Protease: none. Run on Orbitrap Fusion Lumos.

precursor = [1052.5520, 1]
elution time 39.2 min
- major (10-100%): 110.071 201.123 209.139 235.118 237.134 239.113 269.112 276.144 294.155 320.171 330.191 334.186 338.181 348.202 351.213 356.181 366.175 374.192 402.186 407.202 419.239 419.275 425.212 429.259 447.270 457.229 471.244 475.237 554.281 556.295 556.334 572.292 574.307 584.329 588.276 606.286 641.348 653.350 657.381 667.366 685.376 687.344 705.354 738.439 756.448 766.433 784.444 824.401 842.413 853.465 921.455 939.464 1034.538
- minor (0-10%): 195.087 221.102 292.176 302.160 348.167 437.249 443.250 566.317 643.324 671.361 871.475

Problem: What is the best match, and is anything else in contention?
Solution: LPHVHTVSY
Match confidence: secure

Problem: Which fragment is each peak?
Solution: 110.071 imm(H), 201.123 int TV, 209.139 int HV-CO, 221.102 int HT-H2O, 235.118 int PH, 237.134 int HV, 239.113 int HT, 269.112 y2, 320.171 int VHT-H2O, 334.186 int PHV, 338.181 int VHT, 348.202 b3, 374.192 int HVH, 419.275 a4, 425.212 int HTVS, 429.259 b4-H2O, 437.249 int VHTV, 447.270 b4, 471.244 int PHVH, 475.237 int HVHT, 556.334 a5, 566.317 b5-H2O, 572.292 int PHVHT, 584.329 b5, 588.276 y5-H2O, 606.286 y5, 657.381 a6, 667.366 b6-H2O, 671.361 int PHVHTV, 685.376 b6, 687.344 y6-H2O, 705.354 y6, 756.448 a7, 766.433 b7-H2O, 784.444 b7, 824.401 y7-H2O, 842.413 y7, 853.465 b8-H2O, 871.475 b8, 921.455 y8-H2O, 939.464 y8, 1034.538 prec-H2O